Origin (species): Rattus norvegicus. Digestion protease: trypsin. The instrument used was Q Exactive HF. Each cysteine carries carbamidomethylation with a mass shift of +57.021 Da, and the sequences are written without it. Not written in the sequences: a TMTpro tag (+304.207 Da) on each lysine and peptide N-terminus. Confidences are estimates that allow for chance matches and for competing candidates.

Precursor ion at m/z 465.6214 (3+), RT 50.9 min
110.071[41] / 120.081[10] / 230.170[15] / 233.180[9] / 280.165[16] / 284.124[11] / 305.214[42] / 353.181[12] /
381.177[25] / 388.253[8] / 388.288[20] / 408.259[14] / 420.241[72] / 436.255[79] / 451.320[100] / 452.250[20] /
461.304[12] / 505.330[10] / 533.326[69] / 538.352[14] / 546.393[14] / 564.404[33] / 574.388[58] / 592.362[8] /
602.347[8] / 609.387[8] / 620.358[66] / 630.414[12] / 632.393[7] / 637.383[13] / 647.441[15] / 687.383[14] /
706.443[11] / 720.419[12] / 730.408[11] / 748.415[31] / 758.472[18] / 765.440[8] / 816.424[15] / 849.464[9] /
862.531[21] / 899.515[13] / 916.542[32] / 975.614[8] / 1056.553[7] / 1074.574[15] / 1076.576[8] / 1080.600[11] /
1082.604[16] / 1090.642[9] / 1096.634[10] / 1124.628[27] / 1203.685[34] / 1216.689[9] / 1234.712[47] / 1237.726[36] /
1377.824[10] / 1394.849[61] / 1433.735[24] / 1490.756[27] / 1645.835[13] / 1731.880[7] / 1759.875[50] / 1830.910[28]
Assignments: 451.320: y1; 647.441: y3; 388.253: y4 2+; 862.531: y5; 975.614: y6; 420.241: b1; 533.326: b2; 620.358: b3; 748.415: b4; 630.414: y3-NH3; 758.472: y4-NH3; 602.347: b3-H2O; 730.408: b4-H2O; 505.330: a2; 592.362: a3; 720.419: a4; 1394.849: p; 305.214: intact tag
Ranked matches:
  DLSQLT[Dehydrated]K	moderate
  DISQLT[Dehydrated]K	very low
  DLSQT[Dehydrated]LK	very low
Measured neutral mass: 1393.842 Da